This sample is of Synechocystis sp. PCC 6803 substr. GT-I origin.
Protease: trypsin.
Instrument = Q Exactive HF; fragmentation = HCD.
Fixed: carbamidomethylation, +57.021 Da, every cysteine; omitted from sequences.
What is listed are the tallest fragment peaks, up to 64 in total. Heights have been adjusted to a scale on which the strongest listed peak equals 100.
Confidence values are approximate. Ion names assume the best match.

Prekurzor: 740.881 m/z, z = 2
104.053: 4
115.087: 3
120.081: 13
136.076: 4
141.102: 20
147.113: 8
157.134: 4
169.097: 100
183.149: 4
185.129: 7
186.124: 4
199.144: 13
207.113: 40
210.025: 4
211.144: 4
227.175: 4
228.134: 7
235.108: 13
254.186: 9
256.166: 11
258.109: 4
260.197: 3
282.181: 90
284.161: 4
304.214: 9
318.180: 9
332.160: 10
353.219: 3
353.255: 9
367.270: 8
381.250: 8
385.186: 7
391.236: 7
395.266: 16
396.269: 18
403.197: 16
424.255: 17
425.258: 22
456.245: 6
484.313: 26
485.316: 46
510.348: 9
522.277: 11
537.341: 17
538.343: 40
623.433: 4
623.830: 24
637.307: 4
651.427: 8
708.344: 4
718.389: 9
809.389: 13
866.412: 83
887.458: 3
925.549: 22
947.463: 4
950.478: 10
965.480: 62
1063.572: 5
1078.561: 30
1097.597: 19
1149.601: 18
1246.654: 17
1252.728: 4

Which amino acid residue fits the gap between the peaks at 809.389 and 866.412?
Taking the difference yields 57.023, in agreement with glycine (G), residue mass 57.021.

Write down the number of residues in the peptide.
Length: 14 residues.

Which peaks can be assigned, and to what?
m/z 147.11: y1
m/z 260.20: y2
m/z 391.24: y3
m/z 522.28: y4
m/z 637.31: y5
m/z 708.34: y6
m/z 809.39: y7
m/z 866.41: y8
m/z 965.48: y9
m/z 1078.56: y10
m/z 1149.60: y11
m/z 1246.65: y12
m/z 623.83: y12(2+)
m/z 235.11: b2
m/z 332.16: b3
m/z 403.20: b4
m/z 947.46: y9-18
m/z 385.19: b4-18
m/z 207.11: a2
m/z 282.18: internal PAI
m/z 381.25: internal PAIV
m/z 104.05: Imm-M
m/z 120.08: Imm-F

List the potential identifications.
SFPAIVGTADMMLK (near certain, 99%)

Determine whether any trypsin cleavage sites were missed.
Zero.

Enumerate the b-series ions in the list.
b2, b3 and b4.

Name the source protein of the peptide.
Carboxysome assembly protein CcmO (ccmO, Q55121), residues 40 to 53.